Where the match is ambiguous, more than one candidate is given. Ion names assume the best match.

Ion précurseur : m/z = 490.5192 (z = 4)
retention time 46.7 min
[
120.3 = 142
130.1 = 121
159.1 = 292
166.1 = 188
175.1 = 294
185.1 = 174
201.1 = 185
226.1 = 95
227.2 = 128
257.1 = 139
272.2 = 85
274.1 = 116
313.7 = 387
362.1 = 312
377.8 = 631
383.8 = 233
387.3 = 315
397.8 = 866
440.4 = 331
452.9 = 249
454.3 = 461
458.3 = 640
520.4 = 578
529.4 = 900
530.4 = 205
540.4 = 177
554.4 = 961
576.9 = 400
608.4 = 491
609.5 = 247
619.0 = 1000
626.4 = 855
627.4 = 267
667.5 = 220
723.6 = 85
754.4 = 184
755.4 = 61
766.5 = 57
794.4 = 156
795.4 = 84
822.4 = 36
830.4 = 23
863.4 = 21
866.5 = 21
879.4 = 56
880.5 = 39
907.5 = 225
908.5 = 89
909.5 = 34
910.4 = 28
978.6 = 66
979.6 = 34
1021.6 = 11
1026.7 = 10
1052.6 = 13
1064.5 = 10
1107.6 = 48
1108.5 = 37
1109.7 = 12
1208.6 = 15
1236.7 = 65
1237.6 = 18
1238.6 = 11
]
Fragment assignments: 175.1 is y1 +R; 274.1 is y2 +V; 387.3 is y3 +L; 458.3 is y4 +A; 529.4 is y5 +A; 626.4 is y6 +P; 313.7 is y6++; 723.6 is y7 +P; 1052.6 is y10 +AEE; 794.4 is b6; 397.8 is b6++; 907.5 is b7 +I; 978.6 is b8 +A; 1107.6 is b9 +E; 554.4 is b9++; 1236.7 is b10 +E; 619.0 is b10++; 257.1 is y2-NH3; 863.4 is y15-H2O++; 879.4 is a7; 454.3 is b7++ or b4-NH3; 608.4 is b5 or y6-H2O; 667.5 is b11++ or y12-H2O++; 159.1 is W immonium; 530.4 is y5 M+1; 627.4 is y6 M+1; 795.4 is b6 M+1; 908.5 is b7 M+1; 979.6 is b8 M+1; 1108.5 is b9 M+1; 1237.6 is b10 M+1
Ranking:
- TNRVHWIAEEPPAALVR, firm
Chemical formula: C88H139N27O24 | Calculated mass: 1958.0486 Da | Error: -0.5 ppm | Matched intensity: 66% | Bonds covered: 11 of 16 | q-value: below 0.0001 | Protein: Mitochondrial tRNA-specific 2-thiouridylase 1 (Trmu, Q9DAT5) | Position in protein: 307-323 | Observed mass: 1958.048 Da | Order taken from the database: T1-W6

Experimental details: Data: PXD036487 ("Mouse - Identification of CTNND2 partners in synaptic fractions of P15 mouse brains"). Sample origin: Mus musculus. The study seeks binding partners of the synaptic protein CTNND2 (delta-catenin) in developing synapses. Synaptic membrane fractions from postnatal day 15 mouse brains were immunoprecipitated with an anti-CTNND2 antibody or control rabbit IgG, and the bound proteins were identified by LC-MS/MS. Sample conditions: strain: Swiss; material: brain synaptic membrane fraction; time: postnatal day 15. The protease used was trypsin. Data were collected with HCD fragmentation on Orbitrap Fusion. Fragment tolerance: 0.5 m/z.